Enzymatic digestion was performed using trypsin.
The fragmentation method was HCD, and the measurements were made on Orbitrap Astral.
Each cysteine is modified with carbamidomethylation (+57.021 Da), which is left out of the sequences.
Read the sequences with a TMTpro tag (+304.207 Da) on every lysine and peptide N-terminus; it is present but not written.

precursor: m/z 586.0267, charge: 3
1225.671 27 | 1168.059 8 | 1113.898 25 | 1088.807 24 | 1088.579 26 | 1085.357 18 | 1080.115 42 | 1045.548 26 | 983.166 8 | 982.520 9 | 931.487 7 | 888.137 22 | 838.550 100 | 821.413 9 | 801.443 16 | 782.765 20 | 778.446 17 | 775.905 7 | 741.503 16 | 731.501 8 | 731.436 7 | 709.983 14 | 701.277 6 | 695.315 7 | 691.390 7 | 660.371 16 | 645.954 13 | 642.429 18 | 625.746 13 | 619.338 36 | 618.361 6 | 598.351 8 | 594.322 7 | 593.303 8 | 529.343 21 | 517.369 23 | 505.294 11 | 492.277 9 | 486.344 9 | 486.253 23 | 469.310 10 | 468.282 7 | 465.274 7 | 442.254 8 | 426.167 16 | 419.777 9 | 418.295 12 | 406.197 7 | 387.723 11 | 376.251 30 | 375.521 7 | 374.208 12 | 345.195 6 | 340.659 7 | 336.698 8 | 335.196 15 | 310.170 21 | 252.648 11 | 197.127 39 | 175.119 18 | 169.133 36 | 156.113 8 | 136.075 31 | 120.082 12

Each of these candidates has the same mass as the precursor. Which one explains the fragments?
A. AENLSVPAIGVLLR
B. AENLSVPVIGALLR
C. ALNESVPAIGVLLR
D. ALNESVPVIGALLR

AENLSVPVIGALLR, option B. b and y ion matches: 8 for A, 10 for B, 6 for C and 8 for D.

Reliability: 99%
Interpreted peaks:
838.550  y8
619.338  b3
376.251  b1
529.343  y5
642.429  y6
175.119  y1
741.503  y7
801.443  b5-H2O
505.294  b2
469.310  y9(2+)
419.777  y8(2+)